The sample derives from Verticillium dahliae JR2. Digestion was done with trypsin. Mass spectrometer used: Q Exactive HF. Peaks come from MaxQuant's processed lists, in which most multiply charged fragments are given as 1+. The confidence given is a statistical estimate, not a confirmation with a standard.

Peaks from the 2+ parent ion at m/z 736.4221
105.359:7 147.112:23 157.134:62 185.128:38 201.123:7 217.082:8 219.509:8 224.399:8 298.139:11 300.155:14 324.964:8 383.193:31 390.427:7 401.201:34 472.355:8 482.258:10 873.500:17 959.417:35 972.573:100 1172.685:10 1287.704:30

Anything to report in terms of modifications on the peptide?
No, nothing to report.

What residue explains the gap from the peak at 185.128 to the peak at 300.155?
Observed difference: 115.027. Matching residue: aspartate (D). Residue mass: 115.027.

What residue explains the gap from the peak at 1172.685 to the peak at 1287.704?
Observed 115.019, residue mass 115.027, matched to aspartate (D).

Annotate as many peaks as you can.
147.112 y1 | 472.355 y4 | 873.500 y8 | 972.573 y9 | 1172.685 y11 | 1287.704 y12 | 185.128 b2 | 300.155 b3 | 401.201 b4 | 383.193 b4-H2O | 482.258 b5-H2O | 157.134 a2 | 201.123 int TV | 217.082 int DT

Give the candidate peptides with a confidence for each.
AIDTVVDSQAVLIK
How sure: very strong, 99%
Could also be: nothing close

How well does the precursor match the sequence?
By calculation the m/z is 736.4220, which means an error of +0.2 ppm.